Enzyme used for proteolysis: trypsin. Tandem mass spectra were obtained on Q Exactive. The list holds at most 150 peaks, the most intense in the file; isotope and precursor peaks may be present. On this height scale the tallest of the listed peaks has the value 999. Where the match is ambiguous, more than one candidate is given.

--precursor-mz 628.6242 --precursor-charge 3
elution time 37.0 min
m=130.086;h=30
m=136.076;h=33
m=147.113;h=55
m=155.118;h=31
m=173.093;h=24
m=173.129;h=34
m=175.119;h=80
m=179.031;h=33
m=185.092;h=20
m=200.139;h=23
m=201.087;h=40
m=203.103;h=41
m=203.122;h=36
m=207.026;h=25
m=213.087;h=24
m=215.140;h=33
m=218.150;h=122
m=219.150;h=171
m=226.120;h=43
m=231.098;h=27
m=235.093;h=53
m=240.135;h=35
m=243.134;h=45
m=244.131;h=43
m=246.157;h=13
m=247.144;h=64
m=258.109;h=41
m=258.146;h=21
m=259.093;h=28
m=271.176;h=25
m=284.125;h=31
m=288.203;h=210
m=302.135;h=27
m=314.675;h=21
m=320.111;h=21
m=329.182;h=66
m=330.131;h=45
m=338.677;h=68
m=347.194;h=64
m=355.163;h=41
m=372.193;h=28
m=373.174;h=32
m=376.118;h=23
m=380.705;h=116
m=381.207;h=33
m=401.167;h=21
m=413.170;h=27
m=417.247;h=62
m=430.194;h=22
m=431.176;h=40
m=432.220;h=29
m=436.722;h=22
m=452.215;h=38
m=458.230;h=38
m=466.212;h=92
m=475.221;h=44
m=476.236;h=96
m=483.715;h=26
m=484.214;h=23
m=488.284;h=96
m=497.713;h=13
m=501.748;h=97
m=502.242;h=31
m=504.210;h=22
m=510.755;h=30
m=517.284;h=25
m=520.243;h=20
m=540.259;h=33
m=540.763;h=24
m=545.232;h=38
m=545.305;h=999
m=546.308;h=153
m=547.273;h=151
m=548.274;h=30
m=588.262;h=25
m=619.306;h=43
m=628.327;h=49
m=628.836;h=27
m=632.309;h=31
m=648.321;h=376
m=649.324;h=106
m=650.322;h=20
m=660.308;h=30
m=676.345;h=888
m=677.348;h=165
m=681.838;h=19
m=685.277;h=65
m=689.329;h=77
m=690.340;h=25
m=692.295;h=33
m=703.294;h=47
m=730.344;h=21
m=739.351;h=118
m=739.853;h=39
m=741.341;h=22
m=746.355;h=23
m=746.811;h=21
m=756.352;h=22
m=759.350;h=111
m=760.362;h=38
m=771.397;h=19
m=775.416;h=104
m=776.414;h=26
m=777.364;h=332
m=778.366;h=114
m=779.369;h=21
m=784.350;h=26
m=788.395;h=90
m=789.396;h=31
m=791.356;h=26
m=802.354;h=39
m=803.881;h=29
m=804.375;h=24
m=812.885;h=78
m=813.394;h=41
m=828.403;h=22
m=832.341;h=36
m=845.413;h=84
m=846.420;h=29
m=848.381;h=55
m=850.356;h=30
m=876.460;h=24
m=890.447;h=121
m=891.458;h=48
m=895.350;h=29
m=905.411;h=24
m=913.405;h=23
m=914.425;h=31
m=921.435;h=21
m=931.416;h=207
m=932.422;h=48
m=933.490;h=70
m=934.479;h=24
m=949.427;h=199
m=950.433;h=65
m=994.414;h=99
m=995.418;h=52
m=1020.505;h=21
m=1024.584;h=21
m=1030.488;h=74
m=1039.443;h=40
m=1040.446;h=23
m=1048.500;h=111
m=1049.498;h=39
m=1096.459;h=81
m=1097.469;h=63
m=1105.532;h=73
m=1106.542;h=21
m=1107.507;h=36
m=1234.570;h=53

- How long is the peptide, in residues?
  Peptide length = 17 residues.

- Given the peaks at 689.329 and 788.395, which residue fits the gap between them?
  With a residue mass of 99.068, valine (V) matches the gap of 99.066.

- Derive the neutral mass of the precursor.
  Neutral mass: 1882.851 Da; formula: (m/z − 1.00728) × 3.

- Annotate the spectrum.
  y1 +K = 147.113 | y2 +A = 218.150 | y3 +E = 347.194 | y4 +E = 476.236 | y5 +A = 547.273 | y6 +T = 648.321 | y7 +E = 777.364 | y8 +L = 890.447 | y9 +C[Methylthio] = 1039.443 | y10 +G = 1096.459 | b4 = 517.284 | b5 +D = 632.309 | b6 +G = 689.329 | b7 +V = 788.395 | b8 +G = 845.413 | b9 +C[Methylthio] = 994.414 | b9++ = 497.713 | b10 +L = 1107.507 | y1-NH3 = 130.086 | y2-H2O = 200.139 | y3-H2O = 329.182 | y4-H2O = 458.230 | y7-H2O = 759.350 | y8-H2O++ = 436.722 | ETA-H2O internal = 284.125 | ETA internal = 302.135 | GC[Methylthio]L internal = 320.111 | AEE internal = 330.131 | MED internal = 376.118 | EDGV internal = 401.167 | ETAE internal = 431.176 | KMED internal = 504.210 | y5 isotope = 548.274 | y6 isotope = 649.324 | y6 2nd isotope = 650.322 | y7 isotope = 778.366 | y7 2nd isotope = 779.369 | b7 isotope = 789.396 | b8 isotope = 846.420 | y8 isotope = 891.458 | b9 isotope = 995.418 | y9 isotope = 1040.446 | y10 isotope = 1097.469

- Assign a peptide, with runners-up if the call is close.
  KKMEDGVGC[Methylthio]LETAEEAK (prob. 99%)

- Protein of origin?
  Myosin-9 (Myh9, Q8VDD5), residues 1371 to 1387.

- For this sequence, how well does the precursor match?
  Taking 628.6231 as the calculated m/z, the error equals +1.7 ppm.

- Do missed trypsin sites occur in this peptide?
  2 skipped, after K1 and K2.

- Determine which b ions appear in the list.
  b4, b5, b6, b7, b8, b9 and b10.